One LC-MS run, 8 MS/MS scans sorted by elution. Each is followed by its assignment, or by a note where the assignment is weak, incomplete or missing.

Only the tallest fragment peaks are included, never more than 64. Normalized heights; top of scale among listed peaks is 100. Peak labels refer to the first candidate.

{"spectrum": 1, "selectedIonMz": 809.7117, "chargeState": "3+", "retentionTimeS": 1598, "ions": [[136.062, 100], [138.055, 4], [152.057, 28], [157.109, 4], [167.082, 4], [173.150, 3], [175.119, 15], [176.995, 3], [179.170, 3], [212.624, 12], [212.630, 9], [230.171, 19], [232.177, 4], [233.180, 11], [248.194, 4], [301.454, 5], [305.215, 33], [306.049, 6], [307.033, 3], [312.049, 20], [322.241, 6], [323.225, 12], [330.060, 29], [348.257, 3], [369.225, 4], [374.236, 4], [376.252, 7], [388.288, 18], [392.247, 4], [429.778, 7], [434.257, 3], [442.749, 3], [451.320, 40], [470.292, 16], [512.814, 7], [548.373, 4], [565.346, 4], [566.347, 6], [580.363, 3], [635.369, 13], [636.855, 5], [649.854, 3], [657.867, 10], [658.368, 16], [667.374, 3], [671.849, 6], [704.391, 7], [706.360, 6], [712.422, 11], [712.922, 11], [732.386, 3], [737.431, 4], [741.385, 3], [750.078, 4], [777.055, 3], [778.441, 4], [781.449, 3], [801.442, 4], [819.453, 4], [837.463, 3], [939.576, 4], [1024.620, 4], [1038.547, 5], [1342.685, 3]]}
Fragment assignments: 451.320 = y1 | 566.347 = y2 | 939.576 = b3 | 470.292 = b3^2 | 1342.685 = b7 | 671.849 = b7^2 | 635.369 = y3-H3PO4 | 819.453 = y5-H3PO4 | 706.360 = b8-H3PO4^2 | 305.215 = tag ion
Suggested sequence: [+304.2071]-K[+304.2071]SDGAC[+57.0215]DS[+79.9663]PSS[+79.9663]DK[+304.2071] via the M+1 peak, 65%; alternatively [+304.2071]-K[+304.2071]SDGAC[+57.0215]DS[+79.9663]PS[+79.9663]SDK[+304.2071] via the M+1 peak, 5%; alternatively none of these, 30%
Positional isomers that this scan does not fully resolve.

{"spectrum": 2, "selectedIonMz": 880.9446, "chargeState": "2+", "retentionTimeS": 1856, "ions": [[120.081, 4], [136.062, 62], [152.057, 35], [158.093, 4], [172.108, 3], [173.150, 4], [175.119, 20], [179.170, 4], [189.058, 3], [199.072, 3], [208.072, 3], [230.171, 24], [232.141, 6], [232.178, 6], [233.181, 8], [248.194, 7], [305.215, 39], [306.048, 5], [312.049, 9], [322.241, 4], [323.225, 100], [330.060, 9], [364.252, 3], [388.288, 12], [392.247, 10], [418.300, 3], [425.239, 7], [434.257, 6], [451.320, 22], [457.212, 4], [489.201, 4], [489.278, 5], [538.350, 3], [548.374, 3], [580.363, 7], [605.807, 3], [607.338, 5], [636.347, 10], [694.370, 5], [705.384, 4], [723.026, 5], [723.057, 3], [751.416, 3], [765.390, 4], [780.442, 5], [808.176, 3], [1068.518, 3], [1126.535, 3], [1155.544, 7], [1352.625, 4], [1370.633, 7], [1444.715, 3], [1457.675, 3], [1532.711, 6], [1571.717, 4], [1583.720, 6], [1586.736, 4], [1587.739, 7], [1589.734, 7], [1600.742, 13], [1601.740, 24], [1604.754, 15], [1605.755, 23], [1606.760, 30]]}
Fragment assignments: 175.119 = y1 | 232.141 = y2 | 489.278 = y5 | 636.347 = y6 | 765.390 = y7 | 392.247 = b1 | 607.338 = b3 | 694.370 = b4 | 158.093 = y1-NH3 | 364.252 = a1 | 120.081 = Imm-F | 305.215 = tag ion
Suggested sequence: [+304.2071]-SSQSSSQQ[+0.9840]FSGIGR, 85%; alternatively none of these, 15%

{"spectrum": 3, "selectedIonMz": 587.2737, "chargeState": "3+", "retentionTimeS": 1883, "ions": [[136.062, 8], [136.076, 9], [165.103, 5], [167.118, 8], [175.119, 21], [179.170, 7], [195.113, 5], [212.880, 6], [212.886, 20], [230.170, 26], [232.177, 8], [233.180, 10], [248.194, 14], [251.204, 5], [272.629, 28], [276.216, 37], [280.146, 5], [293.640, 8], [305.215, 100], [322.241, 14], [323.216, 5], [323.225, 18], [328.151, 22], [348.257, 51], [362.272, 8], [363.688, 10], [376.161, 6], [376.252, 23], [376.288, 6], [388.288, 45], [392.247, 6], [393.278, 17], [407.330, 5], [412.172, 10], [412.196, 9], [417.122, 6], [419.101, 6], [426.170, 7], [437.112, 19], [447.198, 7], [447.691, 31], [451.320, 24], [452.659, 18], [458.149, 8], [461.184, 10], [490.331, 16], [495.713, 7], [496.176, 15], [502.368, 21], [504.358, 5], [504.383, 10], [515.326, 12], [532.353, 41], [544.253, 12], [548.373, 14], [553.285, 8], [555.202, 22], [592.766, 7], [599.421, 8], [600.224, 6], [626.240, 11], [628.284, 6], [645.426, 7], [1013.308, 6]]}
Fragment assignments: none made
Suggested sequence: none found

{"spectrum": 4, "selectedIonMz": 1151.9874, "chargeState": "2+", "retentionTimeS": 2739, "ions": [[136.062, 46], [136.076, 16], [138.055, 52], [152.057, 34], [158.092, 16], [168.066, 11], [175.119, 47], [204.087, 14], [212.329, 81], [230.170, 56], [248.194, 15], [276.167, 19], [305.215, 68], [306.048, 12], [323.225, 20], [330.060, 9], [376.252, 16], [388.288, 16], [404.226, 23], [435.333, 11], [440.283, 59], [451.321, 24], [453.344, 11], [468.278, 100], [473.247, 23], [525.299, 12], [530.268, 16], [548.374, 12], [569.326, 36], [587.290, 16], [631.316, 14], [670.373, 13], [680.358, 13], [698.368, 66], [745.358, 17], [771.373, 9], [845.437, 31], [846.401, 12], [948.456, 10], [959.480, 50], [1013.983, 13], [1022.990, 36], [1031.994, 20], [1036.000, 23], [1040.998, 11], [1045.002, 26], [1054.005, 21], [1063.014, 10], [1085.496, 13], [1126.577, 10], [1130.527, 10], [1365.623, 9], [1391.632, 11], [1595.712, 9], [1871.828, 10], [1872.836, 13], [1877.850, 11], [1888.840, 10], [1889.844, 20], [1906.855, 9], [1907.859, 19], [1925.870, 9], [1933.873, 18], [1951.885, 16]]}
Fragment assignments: 175.119 = y1 | 276.167 = y2 | 404.226 = y3 | 468.278 = b1 | 569.326 = b2 | 698.368 = b3 | 845.437 = b4 | 959.480 = b5 | 158.092 = y1-NH3 | 473.247 = y4-H3PO4 | 631.316 = y6-H3PO4 | 680.358 = b3-H2O | 440.283 = a1 | 670.373 = a3 | 136.076 = Imm-Y | 305.215 = tag ion
Suggested sequence: [+304.2071]-YTEFNSS[+79.9663]TTGTGTS[+79.9663]QTR via the M+1 peak, 35%; alternatively [+304.2071]-YTEFNS[+79.9663]STTGTGTS[+79.9663]QTR via the M+1 peak, 25%; alternatively [+304.2071]-YTEFNSST[+79.9663]TGTGTS[+79.9663]QTR via the M+1 peak, 15%; alternatively [+304.2071]-YTEFNSSTTGT[+79.9663]GTS[+79.9663]QTR via the M+1 peak, 10%; alternatively none of these, 15%
Positional isomers that this scan does not fully resolve.

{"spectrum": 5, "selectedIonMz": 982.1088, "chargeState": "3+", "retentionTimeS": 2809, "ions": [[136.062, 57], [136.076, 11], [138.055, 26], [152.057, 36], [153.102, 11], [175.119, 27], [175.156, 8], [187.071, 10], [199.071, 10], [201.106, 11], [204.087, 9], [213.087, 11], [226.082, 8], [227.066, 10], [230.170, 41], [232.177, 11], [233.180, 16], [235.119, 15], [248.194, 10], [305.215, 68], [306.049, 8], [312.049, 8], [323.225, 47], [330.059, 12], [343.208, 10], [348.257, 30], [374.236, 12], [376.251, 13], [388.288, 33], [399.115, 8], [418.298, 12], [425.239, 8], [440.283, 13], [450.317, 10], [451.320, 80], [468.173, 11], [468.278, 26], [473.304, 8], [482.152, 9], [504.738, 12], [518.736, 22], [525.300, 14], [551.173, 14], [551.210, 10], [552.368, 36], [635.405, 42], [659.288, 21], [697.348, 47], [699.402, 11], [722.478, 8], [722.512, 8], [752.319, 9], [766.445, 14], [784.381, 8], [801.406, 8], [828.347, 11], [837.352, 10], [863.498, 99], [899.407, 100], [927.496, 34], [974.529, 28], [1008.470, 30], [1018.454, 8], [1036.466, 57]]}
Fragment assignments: 451.320 = y1 | 552.368 = y2 | 699.402 = y3 | 927.496 = y5 | 468.278 = b1 | 525.300 = b2 | 697.348 = b4 | 784.381 = b5 | 899.407 = b6 | 1036.466 = b7 | 518.736 = b7^2 | 635.405 = y3-CH4SO | 766.445 = y4-CH4SO | 863.498 = y5-CH4SO | 1018.454 = b7-H2O | 659.288 = b10-H3PO4^2 | 752.319 = b12-H3PO4^2 | 440.283 = a1 | 1008.470 = a7 | 136.076 = Imm-Y | 305.215 = tag ion
Suggested sequence: [+304.2071]-YGGDSDHPS[+79.9663]DGETSVQPMM[+15.9949]TK[+304.2071] via the M+1 peak, 90%; alternatively [+304.2071]-YGGDSDHPS[+79.9663]DGETSVQPM[+15.9949]MTK[+304.2071] via the M+1 peak, 5%
Positional isomers that this scan does not fully resolve.

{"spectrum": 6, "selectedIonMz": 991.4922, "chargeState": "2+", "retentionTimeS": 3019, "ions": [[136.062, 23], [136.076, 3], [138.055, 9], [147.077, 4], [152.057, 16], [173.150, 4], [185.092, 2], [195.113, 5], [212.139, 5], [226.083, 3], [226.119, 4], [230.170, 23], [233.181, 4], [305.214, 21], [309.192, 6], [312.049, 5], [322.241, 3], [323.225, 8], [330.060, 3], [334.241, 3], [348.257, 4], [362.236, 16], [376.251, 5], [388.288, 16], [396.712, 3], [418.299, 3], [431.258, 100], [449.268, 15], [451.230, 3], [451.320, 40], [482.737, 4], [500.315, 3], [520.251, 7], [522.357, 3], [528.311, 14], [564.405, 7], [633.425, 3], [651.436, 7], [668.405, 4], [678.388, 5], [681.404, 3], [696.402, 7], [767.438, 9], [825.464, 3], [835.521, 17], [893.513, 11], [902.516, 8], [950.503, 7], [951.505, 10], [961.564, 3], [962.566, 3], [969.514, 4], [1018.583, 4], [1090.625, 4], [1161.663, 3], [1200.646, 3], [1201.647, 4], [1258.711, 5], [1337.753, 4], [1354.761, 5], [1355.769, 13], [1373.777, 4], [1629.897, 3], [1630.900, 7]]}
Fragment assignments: 451.320 = y1 | 564.405 = y2 | 651.436 = y3 | 835.521 = y5 | 362.236 = b1 | 633.425 = y3-H2O | 961.564 = y7-H3PO4 | 1018.583 = y8-H3PO4 | 1354.761 = y12-H3PO4 | 431.258 = b2-H3PO4 | 528.311 = b3-H3PO4 | 696.402 = b5-H3PO4 | 767.438 = b6-H3PO4 | 334.241 = a1 | 185.092 = int. PS | 195.113 = int. PP | 451.230 = int. PPAAGG | 305.214 = tag ion | 962.566 = y7-H3PO4 isotope | 1355.769 = y12-H3PO4 isotope
Suggested sequence: [+304.2071]-GS[+79.9663]PPAAGGS[+79.9663]PSSLK[+304.2071] via the M+1 peak, 60%; alternatively none of these, 40%

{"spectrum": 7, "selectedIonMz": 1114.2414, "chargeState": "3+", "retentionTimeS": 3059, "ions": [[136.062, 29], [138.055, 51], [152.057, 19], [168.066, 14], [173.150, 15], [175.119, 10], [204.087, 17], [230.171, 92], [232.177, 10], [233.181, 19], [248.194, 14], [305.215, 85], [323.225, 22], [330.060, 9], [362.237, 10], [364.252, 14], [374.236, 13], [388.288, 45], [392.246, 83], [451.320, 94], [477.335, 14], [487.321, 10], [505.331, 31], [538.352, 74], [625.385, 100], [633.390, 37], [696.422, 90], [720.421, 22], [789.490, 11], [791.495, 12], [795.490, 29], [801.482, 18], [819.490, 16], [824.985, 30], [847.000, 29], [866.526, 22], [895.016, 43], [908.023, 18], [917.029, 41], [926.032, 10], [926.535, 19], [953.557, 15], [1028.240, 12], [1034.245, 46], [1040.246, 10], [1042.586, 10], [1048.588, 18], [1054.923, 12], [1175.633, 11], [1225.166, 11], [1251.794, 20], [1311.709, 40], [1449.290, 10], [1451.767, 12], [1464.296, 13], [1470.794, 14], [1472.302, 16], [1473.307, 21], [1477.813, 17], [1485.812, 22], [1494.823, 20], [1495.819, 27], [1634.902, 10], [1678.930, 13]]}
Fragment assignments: 451.320 = y1 | 538.352 = y2 | 625.385 = y3 | 696.422 = y4 | 795.490 = y5 | 866.526 = y6 | 953.557 = y7 | 1311.709 = y11 | 392.246 = b1 | 505.331 = b2 | 633.390 = b3 | 720.421 = b4 | 819.490 = b5 | 1251.794 = b6 | 1451.767 = y13-H3PO4 | 487.321 = b2-H2O | 801.482 = b5-H2O | 789.490 = b9-H3PO4^2 | 847.000 = b10-H3PO4^2 | 364.252 = a1 | 477.335 = a2 | 791.495 = a5 | 305.215 = tag ion
Suggested sequence: [+304.2071]-SIQSVK[+304.2071]TS[+79.9663]RDAS[+79.9663]PSSSSAVASSK[+304.2071] via the M+1 peak, 40%; alternatively [+304.2071]-SIQSVK[+304.2071]T[+79.9663]SRDAS[+79.9663]PSSSSAVASSK[+304.2071] via the M+1 peak, 20%; alternatively [+304.2071]-SIQSVK[+304.2071]TS[+79.9663]RDASPSSS[+79.9663]SAVASSK[+304.2071] via the M+1 peak, 10%; alternatively [+304.2071]-SIQSVK[+304.2071]TS[+79.9663]RDASPS[+79.9663]SSSAVASSK[+304.2071] via the M+1 peak, 5%; alternatively none of these, 25%
Positional isomers that this scan does not fully resolve.

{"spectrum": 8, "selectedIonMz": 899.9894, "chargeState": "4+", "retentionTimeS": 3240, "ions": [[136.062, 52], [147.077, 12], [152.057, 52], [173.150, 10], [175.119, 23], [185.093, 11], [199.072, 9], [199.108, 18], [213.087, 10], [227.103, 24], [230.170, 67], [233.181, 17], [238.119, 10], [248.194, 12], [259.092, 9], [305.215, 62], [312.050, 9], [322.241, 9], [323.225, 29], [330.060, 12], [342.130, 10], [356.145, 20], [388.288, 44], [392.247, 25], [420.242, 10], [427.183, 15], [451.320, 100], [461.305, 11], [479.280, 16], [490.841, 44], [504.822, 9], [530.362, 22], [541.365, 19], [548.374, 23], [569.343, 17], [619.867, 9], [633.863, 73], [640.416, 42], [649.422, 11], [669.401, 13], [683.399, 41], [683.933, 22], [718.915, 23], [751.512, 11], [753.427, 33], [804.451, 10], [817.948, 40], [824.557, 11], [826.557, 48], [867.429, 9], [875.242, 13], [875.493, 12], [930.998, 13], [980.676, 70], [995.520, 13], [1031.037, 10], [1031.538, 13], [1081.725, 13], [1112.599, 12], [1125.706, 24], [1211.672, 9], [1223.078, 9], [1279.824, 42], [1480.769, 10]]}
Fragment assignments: 451.320 = y1 | 980.676 = y3 | 490.841 = y3^2 | 1081.725 = y4 | 541.365 = y4^2 | 1279.824 = y6 | 640.416 = y6^2 | 683.933 = y7^2 | 392.247 = b1 | 479.280 = b2 | 504.822 = b4^2 | 569.343 = b5^2 | 633.863 = b6^2 | 683.399 = b7^2 | 718.915 = b8^2 | 875.493 = y11-NH3^2 | 753.427 = b9-H3PO4^2 | 817.948 = b10-H3PO4^2 | 930.998 = b12-H3PO4^2 | 995.520 = b13-H3PO4^2 | 1031.037 = b14-H3PO4^2 | 875.242 = precursor-H3PO4^4 | 185.093 = int. SP | 199.108 = int. PT | 227.103 = int. EP | 259.092 = int. EE | 356.145 = int. EPE | 427.183 = int. PEEA | 530.362 = int. PK[+304.2071] | 305.215 = tag ion | 1031.538 = b14-H3PO4^2 isotope
Suggested sequence: [+304.2071]-SSPK[+304.2071]EEVAS[+79.9663]EPEEAASPTTPK[+304.2071]K[+304.2071] via the M+1 peak, 99%

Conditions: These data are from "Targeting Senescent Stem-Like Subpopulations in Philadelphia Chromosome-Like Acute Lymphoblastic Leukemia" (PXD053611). Source organism: Mus musculus. Cells were lysed, digested, desalted and labelled with TMT16, then pooled. The pool was separated by high-pH HPLC into 40 fractions concatenated to 20. Phosphopeptides were enriched with TiO2 and analysed on a Q Exactive HF. Experimental condition: run type: fraction series; material: leukemia cells from xenograft; health: CRLF2-rearranged Ph-like B-cell acute lymphoblastic leukemia; treatment: ruxolitinib in vivo; extract: TiO2 phosphopeptide enrichment; mixed channels: ruxolitinib 0, 3, 7, 28, 56 days in two xenograft models; fraction: 11. The protease here was trypsin. Fragment spectra were generated by HCD and measured on Q Exactive HF.